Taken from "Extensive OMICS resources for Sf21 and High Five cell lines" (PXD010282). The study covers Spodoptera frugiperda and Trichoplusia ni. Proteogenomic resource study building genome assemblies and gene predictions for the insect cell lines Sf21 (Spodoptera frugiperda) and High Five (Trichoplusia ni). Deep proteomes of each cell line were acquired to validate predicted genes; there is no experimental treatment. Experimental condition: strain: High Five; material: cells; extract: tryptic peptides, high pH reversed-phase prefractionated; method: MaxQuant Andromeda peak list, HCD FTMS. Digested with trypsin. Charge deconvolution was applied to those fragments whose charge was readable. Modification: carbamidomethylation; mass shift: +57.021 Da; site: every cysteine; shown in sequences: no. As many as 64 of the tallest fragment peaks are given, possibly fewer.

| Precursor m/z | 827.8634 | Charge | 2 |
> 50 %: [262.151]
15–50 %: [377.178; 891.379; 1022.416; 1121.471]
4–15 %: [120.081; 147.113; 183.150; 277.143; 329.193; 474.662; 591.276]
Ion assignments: [(120.081, "imm. F"), (262.151, "y2"), (377.178, "y3"), (591.276, "y5"), (891.379, "y8"), (1022.416, "y9"), (1121.471, "y10")]
Ranking:
1. MPTGFVMANDVDN(deam)SR (good, 90%)
Mods: deamidation on N13 | Intensity explained: 82%